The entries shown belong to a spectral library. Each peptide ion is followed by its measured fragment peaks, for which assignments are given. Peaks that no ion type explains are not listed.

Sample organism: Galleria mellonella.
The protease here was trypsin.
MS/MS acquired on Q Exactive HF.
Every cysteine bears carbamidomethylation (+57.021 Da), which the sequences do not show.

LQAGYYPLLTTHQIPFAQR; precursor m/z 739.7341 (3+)
MZ 211.145 h 20 id int. PL
MZ 225.124 h 29 id b2-NH3
MZ 242.150 h 75 id b2
MZ 292.130 h 43 id int. AGY
MZ 313.187 h 15 id b3
MZ 324.229 h 12 id int. PLL
MZ 618.340 h 100 id y5
MZ 656.364 h 13 id y11^2
MZ 731.422 h 36 id y6
MZ 761.432 h 88 id y13^2
MZ 842.964 h 29 id y14^2
MZ 859.481 h 43 id y7
MZ 953.010 h 11 id y16^2
MZ 953.509 h 16 id y16^2 isotope
MZ 988.524 h 21 id y17^2
MZ 989.026 h 30 id y17^2 isotope
MZ 996.540 h 50 id y8
MZ 1097.585 h 39 id y9
MZ 1198.636 h 64 id y10
MZ 1311.724 h 31 id y11
MZ 1424.802 h 16 id y12
MZ 1521.854 h 60 id y13
Certainty: confident

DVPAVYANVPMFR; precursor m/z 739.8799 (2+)
MZ 215.103 h 12 id b2
MZ 312.156 h 14 id b3
MZ 383.194 h 29 id b4
MZ 482.260 h 10 id b5
MZ 533.255 h 18 id y4-NH3
MZ 550.283 h 77 id y4
MZ 649.352 h 17 id y5
MZ 763.395 h 38 id y6
MZ 834.432 h 54 id y7
MZ 997.501 h 100 id y8
MZ 1096.570 h 22 id y9
Certainty: confident

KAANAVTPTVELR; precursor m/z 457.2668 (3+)
MZ 201.124 h 9 id int. VT
MZ 229.119 h 3 id int. VE
MZ 253.166 h 2 id b3-H2O
MZ 257.124 h 11 id int. AAN
MZ 269.161 h 2 id b6-H2O^2
MZ 271.176 h 10 id b3
MZ 288.203 h 33 id y2
MZ 320.178 h 8 id b7-NH3^2
MZ 328.163 h 9 id int. AANA
MZ 328.690 h 9 id b7^2
MZ 356.192 h 2 id int. ANAV
MZ 357.712 h 21 id y6^2
MZ 368.192 h 11 id b4-NH3
MZ 385.218 h 6 id b4
MZ 399.233 h 7 id y3-H2O
MZ 408.236 h 2 id y7^2
MZ 417.247 h 15 id y3
MZ 427.223 h 7 id int. PTVE
MZ 438.247 h 3 id b5-H2O
MZ 439.231 h 28 id b5-NH3
MZ 516.316 h 31 id y4
MZ 527.332 h 7 id a6
MZ 538.301 h 9 id b6-NH3
MZ 555.326 h 25 id b6
MZ 599.350 h 4 id y5-H2O
MZ 617.363 h 50 id y5
MZ 638.368 h 6 id b7-H2O
MZ 656.377 h 8 id b7
MZ 685.395 h 3 id parent^2
MZ 696.405 h 16 id y6-H2O
MZ 714.415 h 100 id y6
MZ 753.433 h 5 id b8
MZ 797.452 h 4 id y7-H2O
MZ 815.464 h 19 id y7
Certainty: confident

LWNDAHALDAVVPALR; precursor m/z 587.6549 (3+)
MZ 209.104 h 9 id int. AH
MZ 228.651 h 15 id y4^2
MZ 230.078 h 3 id int. ND
MZ 271.176 h 4 id y2-NH3
MZ 272.176 h 22 id a2
MZ 280.141 h 4 id int. AHA
MZ 282.182 h 4 id int. PAL
MZ 286.139 h 5 id int. DAV
MZ 288.204 h 3 id y2
MZ 300.172 h 11 id b2
MZ 324.131 h 3 id int. DAH
MZ 359.242 h 8 id y3
MZ 395.168 h 3 id int. DAHA
MZ 437.213 h 4 id int. HALD
MZ 438.173 h 12 id int. NDAH
MZ 439.268 h 14 id y4-NH3
MZ 456.294 h 100 id y4
MZ 518.745 h 4 id b9^2
MZ 555.363 h 33 id y5
MZ 581.344 h 7 id y11^2
MZ 616.861 h 3 id y12^2
MZ 654.431 h 14 id y6
MZ 725.469 h 24 id y7
MZ 731.398 h 10 id y14^2
MZ 780.376 h 4 id a7
MZ 808.368 h 14 id b7
MZ 815.930 h 3 id y15-NH3^2
MZ 824.439 h 7 id y15^2
MZ 840.497 h 29 id y8
MZ 953.580 h 30 id y9
MZ 1024.618 h 32 id y10
MZ 1036.490 h 9 id b9
MZ 1107.522 h 18 id b10
MZ 1161.680 h 7 id y11
MZ 1206.590 h 9 id b11
Certainty: confident